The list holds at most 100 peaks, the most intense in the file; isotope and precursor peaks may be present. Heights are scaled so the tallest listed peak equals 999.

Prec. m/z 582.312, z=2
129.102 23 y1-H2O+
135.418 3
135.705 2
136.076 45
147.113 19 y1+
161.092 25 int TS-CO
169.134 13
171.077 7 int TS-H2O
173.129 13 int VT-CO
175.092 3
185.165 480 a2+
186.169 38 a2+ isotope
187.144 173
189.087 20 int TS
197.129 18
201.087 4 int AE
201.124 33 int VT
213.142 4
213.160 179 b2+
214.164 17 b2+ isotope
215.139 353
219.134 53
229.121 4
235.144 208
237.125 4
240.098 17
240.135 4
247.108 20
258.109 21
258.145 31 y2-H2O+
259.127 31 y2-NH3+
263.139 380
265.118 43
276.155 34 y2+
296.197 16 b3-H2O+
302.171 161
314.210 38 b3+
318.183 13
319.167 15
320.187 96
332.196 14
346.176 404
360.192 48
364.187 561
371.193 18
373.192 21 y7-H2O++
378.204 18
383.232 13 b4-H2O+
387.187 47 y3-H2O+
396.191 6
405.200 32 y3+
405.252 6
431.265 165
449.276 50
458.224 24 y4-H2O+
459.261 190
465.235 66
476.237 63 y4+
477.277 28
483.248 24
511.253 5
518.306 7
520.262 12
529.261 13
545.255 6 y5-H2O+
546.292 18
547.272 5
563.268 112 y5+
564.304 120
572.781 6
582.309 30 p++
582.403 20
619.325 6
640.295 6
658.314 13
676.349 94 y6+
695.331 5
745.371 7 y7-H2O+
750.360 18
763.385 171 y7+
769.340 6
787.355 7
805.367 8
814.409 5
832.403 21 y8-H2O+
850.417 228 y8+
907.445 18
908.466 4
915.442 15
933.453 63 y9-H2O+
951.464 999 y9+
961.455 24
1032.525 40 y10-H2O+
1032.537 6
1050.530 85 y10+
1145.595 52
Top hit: LVTSSLSAEEK
Estimated confidence: confident, 99%
Molecular formula: C49H86N12O20
Monoisotopic mass: 1162.6081 Da
Backbone bonds with an ion: 10 of 10
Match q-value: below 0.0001
Observed mass: 1162.609 Da
Order taken from the database: none

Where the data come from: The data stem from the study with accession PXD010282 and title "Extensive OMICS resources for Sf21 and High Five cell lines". Species in the dataset: Spodoptera frugiperda and Trichoplusia ni. Conditions of this sample: strain: High Five; material: cells; extract: tryptic peptides, high pH reversed-phase prefractionated; method: MaxQuant Andromeda peak list, HCD FTMS. Protein cleavage by trypsin. Where isotope peaks gave a fragment's charge, it was converted to its singly charged m/z.